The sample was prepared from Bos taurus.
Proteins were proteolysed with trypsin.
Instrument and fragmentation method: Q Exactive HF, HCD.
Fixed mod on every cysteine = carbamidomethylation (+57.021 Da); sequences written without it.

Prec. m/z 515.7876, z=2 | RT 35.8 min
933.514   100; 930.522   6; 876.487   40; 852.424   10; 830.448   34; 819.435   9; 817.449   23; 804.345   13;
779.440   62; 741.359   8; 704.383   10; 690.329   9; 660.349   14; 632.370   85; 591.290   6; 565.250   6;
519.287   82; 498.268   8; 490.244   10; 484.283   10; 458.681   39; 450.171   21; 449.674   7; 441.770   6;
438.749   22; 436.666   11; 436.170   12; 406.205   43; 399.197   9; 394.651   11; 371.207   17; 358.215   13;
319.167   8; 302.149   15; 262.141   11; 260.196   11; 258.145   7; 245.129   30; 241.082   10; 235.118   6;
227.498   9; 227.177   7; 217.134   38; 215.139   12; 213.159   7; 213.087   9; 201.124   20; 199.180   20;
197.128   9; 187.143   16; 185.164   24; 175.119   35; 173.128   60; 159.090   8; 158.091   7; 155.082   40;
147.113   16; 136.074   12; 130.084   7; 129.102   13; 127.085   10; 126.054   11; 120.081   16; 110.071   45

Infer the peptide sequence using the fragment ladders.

The precursor appears at m/z 515.7876 with charge 2+; its neutral mass is 1029.561 Da.

y-ion ladder, read starting at the C-terminus, from H2O plus a proton (19.018):
y1 175.119: +156.101 = R
y3 319.167: +144.048 = a gap that fits G + S (order open)
y4 406.205: +87.038 = S
y5 519.287: +113.082 = L/I
y6 632.370: +113.083 = L/I
y7 779.440: +147.070 = F
y8 876.487: +97.047 = P
y9 933.514: +57.027 = G
Subtract the last y ion from the whole peptide (MH+): 97.05 = P

For the b series, read from the N-terminus and start from a proton (1.007):
b2 155.082: +154.075 = a gap that fits G + P (order open)
b4 399.197: +244.115 = a gap that fits F + P, or L/I + M (order open)

So far the sequence reads PGPFLLS[144.048 Da]R, with masses in place of the unread parts. Any L could be I.

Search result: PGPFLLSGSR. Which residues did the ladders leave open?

Gap 144.048 -> GS (144.053)
Calculated mass 1029.561 Da; observed 1029.561 Da.

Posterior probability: 0.99
Peak labels: 933.514 -> y9 | 632.370 -> y6 | 519.287 -> y5 | 779.440 -> y7 | 173.128 -> internal LS-CO | 406.205 -> y4 | 155.082 -> b2 | 876.487 -> y8 | 175.119 -> y1 | 245.129 -> y2-NH3 | 438.749 -> y8++ | 199.180 -> internal LL-CO | 201.124 -> internal LS | 371.207 -> a4 | 120.081 -> imm. F | 302.149 -> y3-NH3 | 127.085 -> a2 | 399.197 -> b4 | 319.167 -> y3 | 258.145 -> internal LSG | 227.177 -> internal LL | 158.091 -> y1-NH3